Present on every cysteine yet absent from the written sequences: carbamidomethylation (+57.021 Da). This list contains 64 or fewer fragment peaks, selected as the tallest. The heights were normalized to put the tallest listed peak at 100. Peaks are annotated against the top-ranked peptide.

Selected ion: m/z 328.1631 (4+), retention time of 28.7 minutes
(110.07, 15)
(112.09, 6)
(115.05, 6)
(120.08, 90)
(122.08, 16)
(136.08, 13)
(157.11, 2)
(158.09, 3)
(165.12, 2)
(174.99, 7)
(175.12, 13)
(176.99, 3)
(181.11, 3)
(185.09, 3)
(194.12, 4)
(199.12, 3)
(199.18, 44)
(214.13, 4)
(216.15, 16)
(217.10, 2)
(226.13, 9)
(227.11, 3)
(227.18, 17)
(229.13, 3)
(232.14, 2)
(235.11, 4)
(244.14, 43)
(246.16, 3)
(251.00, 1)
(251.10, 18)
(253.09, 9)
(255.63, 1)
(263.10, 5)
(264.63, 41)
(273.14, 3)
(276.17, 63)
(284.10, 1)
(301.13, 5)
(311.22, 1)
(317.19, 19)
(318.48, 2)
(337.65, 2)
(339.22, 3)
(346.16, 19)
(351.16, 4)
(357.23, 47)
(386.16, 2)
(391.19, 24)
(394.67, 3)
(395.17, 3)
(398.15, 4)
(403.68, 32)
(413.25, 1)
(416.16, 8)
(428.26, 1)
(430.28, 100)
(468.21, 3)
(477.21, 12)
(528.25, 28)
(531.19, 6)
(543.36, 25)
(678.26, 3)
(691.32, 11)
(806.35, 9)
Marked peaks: no ion series assigned
Match: none found
Precursor neutral mass: 1308.623 Da

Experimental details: In terms of species, the sample is from Homo sapiens. The proteins had been digested by trypsin. Fragmentation by HCD.